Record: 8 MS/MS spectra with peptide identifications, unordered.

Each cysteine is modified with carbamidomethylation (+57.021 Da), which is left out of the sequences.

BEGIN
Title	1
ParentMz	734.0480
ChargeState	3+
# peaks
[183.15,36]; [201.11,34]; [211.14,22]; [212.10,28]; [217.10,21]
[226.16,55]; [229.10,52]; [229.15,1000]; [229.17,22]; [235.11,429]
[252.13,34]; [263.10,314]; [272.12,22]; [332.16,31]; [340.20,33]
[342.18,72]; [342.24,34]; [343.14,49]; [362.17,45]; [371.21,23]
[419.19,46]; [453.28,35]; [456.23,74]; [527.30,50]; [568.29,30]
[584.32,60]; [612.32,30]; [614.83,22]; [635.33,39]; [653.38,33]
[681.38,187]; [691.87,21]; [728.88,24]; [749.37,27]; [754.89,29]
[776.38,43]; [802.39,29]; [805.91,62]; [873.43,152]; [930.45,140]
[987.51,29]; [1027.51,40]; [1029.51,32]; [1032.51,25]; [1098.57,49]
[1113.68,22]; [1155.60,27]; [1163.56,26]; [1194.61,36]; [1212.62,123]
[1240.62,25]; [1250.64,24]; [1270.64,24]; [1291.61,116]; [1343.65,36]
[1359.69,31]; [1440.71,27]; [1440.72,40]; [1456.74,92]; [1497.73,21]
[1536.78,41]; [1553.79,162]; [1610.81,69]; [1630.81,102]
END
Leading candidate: DFVGPPFGKSMQPKNPMLPL
P(correct): 90%
Fragment ions: 229.15 -> y2; 235.11 -> a2; 263.10 -> b2; 681.38 -> int PKNPML; 1291.61 -> b12; 1630.81 -> b15; 456.23 -> int NPML; 342.18 -> int PPF; 226.16 -> int PK; 229.10 -> int PM; 527.30 -> int PPFGK; 343.14 -> int NPM; 419.19 -> b4; 362.17 -> b3; 201.11 -> int PM-CO; 342.24 -> y3; 252.13 -> int GPP; 340.20 -> int PKN; 568.29 -> int PKNPM; 212.10 -> int NP; 1163.56 -> b11; 1032.51 -> b10; 211.14 -> y2-H2O

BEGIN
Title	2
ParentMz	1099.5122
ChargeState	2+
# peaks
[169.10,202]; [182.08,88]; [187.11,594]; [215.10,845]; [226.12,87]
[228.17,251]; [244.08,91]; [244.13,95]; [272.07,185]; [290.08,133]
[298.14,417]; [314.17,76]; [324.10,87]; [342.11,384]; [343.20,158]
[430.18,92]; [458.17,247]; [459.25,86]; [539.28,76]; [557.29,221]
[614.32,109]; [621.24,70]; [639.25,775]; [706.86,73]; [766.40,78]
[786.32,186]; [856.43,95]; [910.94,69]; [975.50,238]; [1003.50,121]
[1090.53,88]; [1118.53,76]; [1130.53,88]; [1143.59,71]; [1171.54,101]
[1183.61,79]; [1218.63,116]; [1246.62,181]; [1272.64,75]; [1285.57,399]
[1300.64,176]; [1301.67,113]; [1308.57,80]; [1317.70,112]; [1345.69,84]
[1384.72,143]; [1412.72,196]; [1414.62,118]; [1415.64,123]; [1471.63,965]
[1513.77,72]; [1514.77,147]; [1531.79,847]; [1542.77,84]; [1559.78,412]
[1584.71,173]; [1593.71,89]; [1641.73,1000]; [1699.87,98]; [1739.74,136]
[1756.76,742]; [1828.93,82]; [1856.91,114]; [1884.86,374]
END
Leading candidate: DVVKDGLGENRTQFPAECY
P(correct): 99%
Fragment ions: 1641.73 -> y14; 1471.63 -> y12; 1531.79 -> a14; 215.10 -> b2; 639.25 -> y5; 1756.76 -> y15; 187.11 -> a2; 298.14 -> int PAE; 1559.78 -> b14; 1285.57 -> y10; 342.11 -> y2; 1884.86 -> y16; 228.17 -> int VK; 458.17 -> int PAEC; 557.29 -> b5; 169.10 -> int PA; 1412.72 -> b13; 786.32 -> y6; 272.07 -> int EC-H2O; 1584.71 -> y13; 343.20 -> int VKD; 1384.72 -> a13; 1739.74 -> y15-NH3; 290.08 -> int EC; 1414.62 -> y11; 1856.91 -> b17; 614.32 -> b6; 244.13 -> int KD; 182.08 -> y1; 324.10 -> y2-H2O; 1542.77 -> b14-NH3; 1828.93 -> a17; 1183.61 -> b11; 314.17 -> b3; 539.28 -> b5-H2O; 706.86 -> b13++; 621.24 -> y5-H2O

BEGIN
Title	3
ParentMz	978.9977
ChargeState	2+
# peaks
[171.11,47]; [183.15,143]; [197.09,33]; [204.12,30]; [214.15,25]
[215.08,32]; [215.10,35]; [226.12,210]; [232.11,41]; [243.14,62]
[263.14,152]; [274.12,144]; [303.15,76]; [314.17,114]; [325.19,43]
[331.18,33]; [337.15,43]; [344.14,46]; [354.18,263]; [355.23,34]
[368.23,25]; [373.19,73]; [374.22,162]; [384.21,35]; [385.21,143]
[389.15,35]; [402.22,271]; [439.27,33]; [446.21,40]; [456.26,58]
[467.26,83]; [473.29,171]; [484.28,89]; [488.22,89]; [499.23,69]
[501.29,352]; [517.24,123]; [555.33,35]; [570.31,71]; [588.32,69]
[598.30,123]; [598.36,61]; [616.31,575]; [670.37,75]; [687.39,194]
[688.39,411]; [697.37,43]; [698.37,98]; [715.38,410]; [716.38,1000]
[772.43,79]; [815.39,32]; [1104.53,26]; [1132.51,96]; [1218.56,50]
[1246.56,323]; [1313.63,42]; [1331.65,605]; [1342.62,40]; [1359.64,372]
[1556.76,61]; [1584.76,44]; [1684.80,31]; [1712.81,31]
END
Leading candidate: [Acetyl]-TAETDVRSTENLPQQIL
P(correct): 90%
Fragment ions: 1331.65 -> a12; 1359.64 -> b12; 1246.56 -> b11; 1132.51 -> b10; 484.28 -> y4-NH3; 598.36 -> y5; 1556.76 -> a14; 1218.56 -> a11; 344.14 -> b3; 1584.76 -> b14; 1342.62 -> b12-NH3; 215.10 -> b2; 355.23 -> y3-H2O; 197.09 -> b2-H2O; 815.39 -> b7; 1712.81 -> b15; 1104.53 -> a10

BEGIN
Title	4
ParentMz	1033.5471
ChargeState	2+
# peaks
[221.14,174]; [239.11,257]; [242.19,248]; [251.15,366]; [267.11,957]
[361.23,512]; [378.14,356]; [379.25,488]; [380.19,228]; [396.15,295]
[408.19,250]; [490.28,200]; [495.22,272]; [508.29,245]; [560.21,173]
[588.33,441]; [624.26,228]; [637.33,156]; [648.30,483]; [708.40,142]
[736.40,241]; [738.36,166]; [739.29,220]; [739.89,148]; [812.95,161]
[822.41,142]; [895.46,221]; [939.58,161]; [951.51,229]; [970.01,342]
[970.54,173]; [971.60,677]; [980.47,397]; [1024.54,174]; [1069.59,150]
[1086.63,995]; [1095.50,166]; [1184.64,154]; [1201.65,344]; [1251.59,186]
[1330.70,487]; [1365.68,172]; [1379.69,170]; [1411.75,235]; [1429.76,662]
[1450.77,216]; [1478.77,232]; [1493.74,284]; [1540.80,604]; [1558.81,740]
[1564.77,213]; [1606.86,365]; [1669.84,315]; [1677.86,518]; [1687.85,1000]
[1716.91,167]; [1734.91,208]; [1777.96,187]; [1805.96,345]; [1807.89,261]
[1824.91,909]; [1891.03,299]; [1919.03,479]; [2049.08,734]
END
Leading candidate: KLHEEVEDDRKVKQALE
P(correct): 90%
Fragment ions: 1687.85 -> y14; 1086.63 -> y9; 267.11 -> int HE; 1824.91 -> y15; 1558.81 -> y13; 971.60 -> y8; 1429.76 -> y12; 1540.80 -> y13-H2O; 361.23 -> b3-H2O; 379.25 -> b3; 1330.70 -> y11; 1919.03 -> b16; 588.33 -> y5; 980.47 -> b8; 251.15 -> int LH; 1606.86 -> b13; 378.14 -> int HEE-H2O; 1805.96 -> b15; 1201.65 -> y10; 1669.84 -> y14-H2O; 1891.03 -> a16; 396.15 -> int HEE; 495.22 -> int HEEV; 1807.89 -> y15-NH3; 239.11 -> int HE-CO; 242.19 -> b2; 508.29 -> b4; 736.40 -> b6; 1411.75 -> y12-H2O; 1478.77 -> b12; 951.51 -> b16-NH3++; 380.19 -> int LHE; 1450.77 -> a12; 1734.91 -> b14; 490.28 -> b4-H2O; 1777.96 -> a15; 1251.59 -> b10; 1024.54 -> p-H2O++; 1379.69 -> b11; 1716.91 -> b14-H2O; 1095.50 -> b9; 637.33 -> b5; 1184.64 -> y10-NH3; 1069.59 -> y9-NH3; 739.89 -> b12++; 708.40 -> a6

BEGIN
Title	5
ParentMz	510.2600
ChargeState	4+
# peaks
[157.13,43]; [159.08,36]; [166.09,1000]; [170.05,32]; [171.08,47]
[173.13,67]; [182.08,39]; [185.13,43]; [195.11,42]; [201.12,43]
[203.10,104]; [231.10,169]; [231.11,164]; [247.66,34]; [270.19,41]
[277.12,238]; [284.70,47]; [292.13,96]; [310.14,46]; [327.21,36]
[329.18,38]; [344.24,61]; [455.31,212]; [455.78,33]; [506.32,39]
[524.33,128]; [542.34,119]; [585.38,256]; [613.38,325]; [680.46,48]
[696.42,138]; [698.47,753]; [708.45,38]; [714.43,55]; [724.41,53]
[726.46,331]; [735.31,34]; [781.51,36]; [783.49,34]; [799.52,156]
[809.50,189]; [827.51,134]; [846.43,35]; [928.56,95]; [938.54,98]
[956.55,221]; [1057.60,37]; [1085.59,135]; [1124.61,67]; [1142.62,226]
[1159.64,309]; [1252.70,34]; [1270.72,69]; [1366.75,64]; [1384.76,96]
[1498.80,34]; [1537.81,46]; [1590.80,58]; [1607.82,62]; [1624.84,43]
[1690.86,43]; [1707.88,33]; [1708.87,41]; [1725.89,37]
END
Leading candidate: RIGKSALTEEGKNNGSTEF
P(correct): 99%
Fragment ions: 166.09 -> y1; 698.47 -> a7; 726.46 -> b7; 613.38 -> b6; 585.38 -> a6; 277.12 -> y2-H2O; 1142.62 -> b11; 956.55 -> b9; 455.31 -> b4; 809.50 -> b8-H2O; 231.10 -> int TE; 799.52 -> a8; 1085.59 -> b10; 827.51 -> b8; 524.33 -> b5-H2O; 542.34 -> b5; 203.10 -> int TE-CO; 938.54 -> b9-H2O; 1384.76 -> b13; 928.56 -> a9; 1270.72 -> b12; 1124.61 -> b11-H2O; 1366.75 -> b13-H2O; 1537.81 -> b15-H2O; 1624.84 -> b16-H2O; 157.13 -> int AL-CO; 185.13 -> int AL; 270.19 -> b2; 708.45 -> b7-H2O; 1725.89 -> b17-H2O; 1057.60 -> a10; 327.21 -> b3; 159.08 -> int SA; 1252.70 -> b12-H2O; 1498.80 -> b14

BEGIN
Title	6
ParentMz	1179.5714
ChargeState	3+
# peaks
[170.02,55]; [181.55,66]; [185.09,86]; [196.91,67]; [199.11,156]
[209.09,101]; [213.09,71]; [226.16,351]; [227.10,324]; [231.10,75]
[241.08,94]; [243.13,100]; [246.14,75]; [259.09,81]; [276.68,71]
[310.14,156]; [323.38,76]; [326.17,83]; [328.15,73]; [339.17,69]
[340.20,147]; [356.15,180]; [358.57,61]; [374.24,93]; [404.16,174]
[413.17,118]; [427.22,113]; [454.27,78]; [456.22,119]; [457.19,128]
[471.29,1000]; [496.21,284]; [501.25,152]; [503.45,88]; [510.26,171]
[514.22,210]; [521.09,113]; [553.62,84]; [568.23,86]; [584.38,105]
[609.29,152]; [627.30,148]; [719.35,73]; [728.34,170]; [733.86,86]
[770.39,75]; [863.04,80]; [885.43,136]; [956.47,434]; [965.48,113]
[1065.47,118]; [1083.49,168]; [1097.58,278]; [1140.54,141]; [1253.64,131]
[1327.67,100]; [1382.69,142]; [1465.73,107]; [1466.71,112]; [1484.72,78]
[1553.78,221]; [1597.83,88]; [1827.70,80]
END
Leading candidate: KSGPMPTWAPSLETIEEEPETEPEEGTIPKNL
P(correct): 90%
Fragment ions: 471.29 -> y4; 956.47 -> b9; 1097.58 -> y10; 1553.78 -> y14; 514.22 -> int PEEGT; 356.15 -> int EEP; 199.11 -> b2-NH3; 310.14 -> int PET-H2O; 501.25 -> b5; 627.30 -> int PEEGTI; 340.20 -> int PKN; 1382.69 -> b13; 1140.54 -> b11; 885.43 -> b8; 1253.64 -> b12; 457.19 -> int EPET; 456.22 -> int PTWA; 413.17 -> int PEEG; 427.22 -> int PSLE; 1466.71 -> b14-NH3; 1465.73 -> b14-H2O; 584.38 -> y5; 1327.67 -> y12; 374.24 -> y3; 733.86 -> b14-NH3++; 454.27 -> y4-NH3; 246.14 -> y2; 328.15 -> int PET

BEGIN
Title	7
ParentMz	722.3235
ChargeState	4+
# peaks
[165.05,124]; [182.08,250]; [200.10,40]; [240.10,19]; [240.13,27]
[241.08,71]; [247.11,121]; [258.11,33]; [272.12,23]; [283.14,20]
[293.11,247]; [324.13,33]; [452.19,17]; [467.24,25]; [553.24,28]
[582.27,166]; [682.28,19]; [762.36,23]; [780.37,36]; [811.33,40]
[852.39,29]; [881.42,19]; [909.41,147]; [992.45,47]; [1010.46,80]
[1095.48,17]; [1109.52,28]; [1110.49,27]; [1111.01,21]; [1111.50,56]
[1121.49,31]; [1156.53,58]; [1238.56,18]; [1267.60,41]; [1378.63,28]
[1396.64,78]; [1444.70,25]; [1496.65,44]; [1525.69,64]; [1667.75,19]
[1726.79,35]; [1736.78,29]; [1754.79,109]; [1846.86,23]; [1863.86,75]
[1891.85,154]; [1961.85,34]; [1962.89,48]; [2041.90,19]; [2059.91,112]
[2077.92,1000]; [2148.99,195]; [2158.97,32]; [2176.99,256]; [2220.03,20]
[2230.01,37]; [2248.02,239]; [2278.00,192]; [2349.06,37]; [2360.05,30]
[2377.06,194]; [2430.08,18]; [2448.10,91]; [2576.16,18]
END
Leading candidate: FYRDPTETEKEETGAHADVAEAQEY
P(correct): 99%
Fragment ions: 2077.92 -> b18; 2176.99 -> b19; 182.08 -> y1; 293.11 -> y2-H2O; 2248.02 -> b20; 2148.99 -> a19; 2377.06 -> b21; 582.27 -> b4; 1891.85 -> b16; 909.41 -> b7; 2059.91 -> b18-H2O; 1754.79 -> b15; 2448.10 -> b22; 1010.46 -> b8; 1396.64 -> b11; 1863.86 -> a16; 1525.69 -> b12; 1962.89 -> b17; 992.45 -> b8-H2O; 1267.60 -> b10; 200.10 -> int AQ; 2230.01 -> b20-H2O; 2349.06 -> a21; 780.37 -> b6; 1726.79 -> a15; 324.13 -> int HAD; 258.11 -> int QE; 2158.97 -> b19-H2O; 1121.49 -> b9-H2O; 2360.05 -> b21-NH3; 1736.78 -> b15-H2O; 1378.63 -> b11-H2O; 467.24 -> b3; 762.36 -> b6-H2O; 272.12 -> int AEA; 283.14 -> a2; 2220.03 -> a20; 240.10 -> int QE-H2O; 881.42 -> a7; 2430.08 -> b22-H2O; 2576.16 -> b23; 1095.48 -> y20-H2O++

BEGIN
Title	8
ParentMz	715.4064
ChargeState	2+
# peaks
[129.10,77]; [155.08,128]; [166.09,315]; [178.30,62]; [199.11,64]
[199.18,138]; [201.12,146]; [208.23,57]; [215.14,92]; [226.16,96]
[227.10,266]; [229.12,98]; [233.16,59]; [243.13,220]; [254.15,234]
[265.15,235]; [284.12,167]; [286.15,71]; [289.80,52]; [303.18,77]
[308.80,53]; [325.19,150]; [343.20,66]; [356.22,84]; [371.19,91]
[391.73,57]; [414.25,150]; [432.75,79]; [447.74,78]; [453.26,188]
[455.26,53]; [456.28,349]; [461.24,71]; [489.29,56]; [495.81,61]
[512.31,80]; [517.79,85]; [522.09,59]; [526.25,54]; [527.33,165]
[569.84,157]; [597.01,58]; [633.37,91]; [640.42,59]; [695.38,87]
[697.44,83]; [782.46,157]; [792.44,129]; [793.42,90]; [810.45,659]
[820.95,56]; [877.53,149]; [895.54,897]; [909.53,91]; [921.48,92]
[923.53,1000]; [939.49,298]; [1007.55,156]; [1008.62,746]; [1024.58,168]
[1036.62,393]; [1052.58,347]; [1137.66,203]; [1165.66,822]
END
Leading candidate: REKLGPELLEVF
P(correct): 99%
Fragment ions: 923.53 -> b8; 895.54 -> a8; 1165.66 -> b10; 1008.62 -> a9; 810.45 -> b7; 1036.62 -> b9; 166.09 -> y1; 265.15 -> y2; 1137.66 -> a10; 453.26 -> b8-H2O++; 284.12 -> int GPE; 527.33 -> b4; 782.46 -> a7; 414.25 -> b3; 792.44 -> b7-H2O; 793.42 -> b7-NH3; 356.22 -> int ELL; 286.15 -> b2

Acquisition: The sample derives from Caenorhabditis elegans. Digestion: chymotrypsin.